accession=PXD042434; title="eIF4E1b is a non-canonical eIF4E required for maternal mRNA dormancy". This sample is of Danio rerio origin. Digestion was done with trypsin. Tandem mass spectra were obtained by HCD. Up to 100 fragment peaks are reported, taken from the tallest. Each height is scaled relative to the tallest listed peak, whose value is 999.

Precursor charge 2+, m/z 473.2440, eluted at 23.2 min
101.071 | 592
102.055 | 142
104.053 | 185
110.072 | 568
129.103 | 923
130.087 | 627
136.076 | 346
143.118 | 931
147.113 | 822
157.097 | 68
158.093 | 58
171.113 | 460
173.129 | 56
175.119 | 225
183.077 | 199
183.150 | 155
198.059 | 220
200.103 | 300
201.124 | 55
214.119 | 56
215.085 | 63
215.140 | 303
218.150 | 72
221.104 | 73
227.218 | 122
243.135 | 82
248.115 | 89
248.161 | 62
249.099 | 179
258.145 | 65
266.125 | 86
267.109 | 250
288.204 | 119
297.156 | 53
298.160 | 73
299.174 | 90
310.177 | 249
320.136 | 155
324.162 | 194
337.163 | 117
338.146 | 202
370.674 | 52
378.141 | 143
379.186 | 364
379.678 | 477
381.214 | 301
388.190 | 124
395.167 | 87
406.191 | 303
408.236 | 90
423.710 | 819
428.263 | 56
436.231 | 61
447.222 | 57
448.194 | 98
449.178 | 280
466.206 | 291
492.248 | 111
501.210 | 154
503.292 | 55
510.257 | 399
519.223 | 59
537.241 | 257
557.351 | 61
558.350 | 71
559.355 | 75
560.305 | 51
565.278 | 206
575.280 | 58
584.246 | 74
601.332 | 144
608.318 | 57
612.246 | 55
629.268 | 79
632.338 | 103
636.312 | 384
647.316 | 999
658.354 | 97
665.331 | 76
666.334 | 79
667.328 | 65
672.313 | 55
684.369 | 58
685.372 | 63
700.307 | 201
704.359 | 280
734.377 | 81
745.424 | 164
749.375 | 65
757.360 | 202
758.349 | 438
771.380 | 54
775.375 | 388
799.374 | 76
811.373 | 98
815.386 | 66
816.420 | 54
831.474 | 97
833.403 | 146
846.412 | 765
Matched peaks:
- y1 +K, 147.113
- y2 +Y, 310.177
- y3 +A, 381.214
- y4 +E, 510.257
- y5 +H, 647.316
- y5²⁺, 324.162
- y6 +Q, 775.375
- y6²⁺, 388.190
- y7 +A, 846.412
- y7²⁺, 423.710
- b2 +VA, 171.113
- b3 +Q, 299.174
- b4 +H, 436.231
- b5 +E, 565.278
- b6 +A, 636.312
- b7 +Y, 799.374
- y1-H2O, 129.103
- y1-NH3, 130.087
- y4-H2O, 492.248
- y6-H2O, 757.360
- y6-NH3, 758.349
- y6-H2O²⁺, 379.186
- y6-NH3²⁺, 379.678
- a2, 143.118
- a4, 408.236
- a6, 608.318
- a7, 771.380
- internal-AQ, 200.103
- internal-HE-H2O, 249.099
- internal-QH, 266.125
- internal-HE, 267.109
- internal-HEA-H2O, 320.136
- internal-AQH, 337.163
- internal-HEA, 338.146
- internal-QHE, 395.167
- internal-AQHE, 466.206
- internal-HEAY, 501.210
- imm. Q, 101.071
- imm. E, 102.055
- imm. H, 110.072
- imm. Y, 136.076
Call: VAQHEAYK
ID confidence: near certain
Chemical formula: C42H64N12O13
Calculated monoisotopic mass: 944.4716 Da
Precursor mass error: +2.0 ppm
Intensity explained: 69%
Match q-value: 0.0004
Cleavage: one end was not made by the enzyme